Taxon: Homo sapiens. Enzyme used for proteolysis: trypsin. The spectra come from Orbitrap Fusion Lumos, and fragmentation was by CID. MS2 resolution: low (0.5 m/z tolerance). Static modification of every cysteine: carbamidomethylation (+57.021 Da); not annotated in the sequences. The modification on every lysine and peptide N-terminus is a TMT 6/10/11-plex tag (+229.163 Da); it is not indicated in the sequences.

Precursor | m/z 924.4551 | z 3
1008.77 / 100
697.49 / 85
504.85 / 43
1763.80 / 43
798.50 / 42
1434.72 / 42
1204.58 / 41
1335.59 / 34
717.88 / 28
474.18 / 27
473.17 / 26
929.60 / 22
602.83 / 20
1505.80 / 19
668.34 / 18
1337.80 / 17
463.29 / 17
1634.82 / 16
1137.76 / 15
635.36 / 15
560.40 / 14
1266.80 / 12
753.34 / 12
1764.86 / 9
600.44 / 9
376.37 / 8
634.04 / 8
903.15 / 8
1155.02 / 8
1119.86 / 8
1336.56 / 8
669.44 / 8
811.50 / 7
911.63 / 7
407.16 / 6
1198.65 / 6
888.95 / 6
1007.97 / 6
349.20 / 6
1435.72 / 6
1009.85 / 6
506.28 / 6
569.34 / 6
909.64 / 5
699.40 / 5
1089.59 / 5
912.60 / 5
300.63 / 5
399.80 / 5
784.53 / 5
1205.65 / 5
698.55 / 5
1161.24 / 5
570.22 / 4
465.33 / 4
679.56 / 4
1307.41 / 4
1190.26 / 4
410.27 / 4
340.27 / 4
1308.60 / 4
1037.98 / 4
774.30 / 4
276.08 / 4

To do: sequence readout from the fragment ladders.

Precursor (3+) at m/z 924.4551: neutral mass 2770.343 Da.

y series | from C-terminus | start H2O + H+ (19.018):
y1 376.37: +357.35 = K(+229.16)
y2 463.29: +86.92 = S
y3 600.44: +137.15 = H
y4 697.49: +97.05 = P
y6 911.63: +214.14 = a gap that could be D + V, or L/I + T
y7 1008.77: +97.14 = P
y8 1137.76: +128.99 = E
y9 1266.80: +129.04 = E
y10 1337.80: +71.00 = A
Delta mass, final y ion to intact peptide (MH+): 1433.55 = a gap that this step does not resolve

Here is the b series, read from the N-terminus and starting from a proton (1.007):
b2 506.28: +505.27 = a gap that could be E + F, or E + M(+15.99), or L/I + Y, after taking off the terminal +229.16
b3 635.36: +129.08 = E
b5 929.60: +294.24 = a gap that could be F + F, or F + M(+15.99), or M + Y, or M(+15.99) + M(+15.99)
b6 1089.59: +159.99 = C(+57.02)
b7 1204.58: +114.99 = D
b8 1335.59: +131.01 = M
b9 1434.72: +99.13 = V
b10 1505.80: +71.08 = A
b11 1634.82: +129.02 = E
b12 1763.80: +128.98 = E

The steps fix [505.27 Da]E[294.24 Da]CDMVAEEP[214.14 Da]PHSK, where a mass stands for residues that they leave open.

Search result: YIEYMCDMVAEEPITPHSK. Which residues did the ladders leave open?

Gap 505.27 -> [+229.1629]-YI (505.310)
Gap 294.24 -> YM (294.104)
Gap 214.14 -> IT (214.132)
Peptide mass: 2770.342 Da (calculated).

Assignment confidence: near certain, 99%
Fragment annotation: y4^2 = 349.20, y1 = 376.37, y2 = 463.29, b5^2 = 465.33, y7^2 = 504.85, b2 = 506.28, y8^2 = 569.34, y3 = 600.44, b7^2 = 602.83, y9^2 = 634.04, b3 = 635.36, b8^2 = 668.34, y4-H2O = 679.56, y4 = 697.49, y4 13C = 698.55, b9^2 = 717.88, b10^2 = 753.34, y12^2 = 784.53, y5 or b4 = 798.50, y6 = 911.63, b5 = 929.60, y7 = 1008.77, y7 13C = 1009.85, b15^2 = 1037.98, b6 = 1089.59, y8 = 1137.76, b17^2 = 1155.02, b18^2 = 1198.65, b7 = 1204.58, b7 13C = 1205.65, y9 = 1266.80, b8 = 1335.59, b8 13C = 1336.56, y10 = 1337.80, b9 = 1434.72, b9 13C = 1435.72, b10 = 1505.80, b11 = 1634.82, b12 = 1763.80, b12 13C = 1764.86